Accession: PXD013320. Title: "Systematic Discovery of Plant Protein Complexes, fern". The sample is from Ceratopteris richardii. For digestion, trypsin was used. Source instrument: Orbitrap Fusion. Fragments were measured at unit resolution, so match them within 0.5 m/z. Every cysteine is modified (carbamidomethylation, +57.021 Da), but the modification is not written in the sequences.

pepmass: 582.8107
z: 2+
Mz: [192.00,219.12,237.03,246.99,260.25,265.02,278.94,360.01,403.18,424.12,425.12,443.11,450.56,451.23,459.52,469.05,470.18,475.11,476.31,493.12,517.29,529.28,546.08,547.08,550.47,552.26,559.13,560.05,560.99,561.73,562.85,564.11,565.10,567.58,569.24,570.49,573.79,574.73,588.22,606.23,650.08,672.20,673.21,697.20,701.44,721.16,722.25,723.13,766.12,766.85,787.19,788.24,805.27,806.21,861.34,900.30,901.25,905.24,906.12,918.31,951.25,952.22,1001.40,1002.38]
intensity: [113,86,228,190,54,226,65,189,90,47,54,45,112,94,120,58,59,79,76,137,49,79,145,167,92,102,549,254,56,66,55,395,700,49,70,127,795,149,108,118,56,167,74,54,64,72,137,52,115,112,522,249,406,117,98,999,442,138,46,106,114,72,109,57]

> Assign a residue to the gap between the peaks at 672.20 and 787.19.
The match is aspartate (D): gap 114.99, residue mass 115.03.

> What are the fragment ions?
y5 at 559.13; y6 at 672.20; y7 at 787.19; y8 at 900.30; y8++ at 450.56; y9 at 1001.40; b2 at 265.02; b4 at 493.12; b5 at 606.23; b8 at 905.24; b2-H2O at 246.99; b3-H2O at 360.01; b4-H2O at 475.11; b5-H2O at 588.22; a2 at 237.03; parent-H2O++ at 573.79; y5 M+1 at 560.05; y6 M+1 at 673.21; y7 M+1 at 788.24; y8 M+1 at 901.25; b8 M+1 at 906.12; y9 M+1 at 1002.38

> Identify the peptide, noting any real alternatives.
YTIDLPSDIK, 99%

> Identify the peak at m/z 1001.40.
For m/z 1001.40, the assignment is y9: the last 9 residues (TIDLPSDIK), charge 1+.

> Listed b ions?
b2, b4, b5 and b8.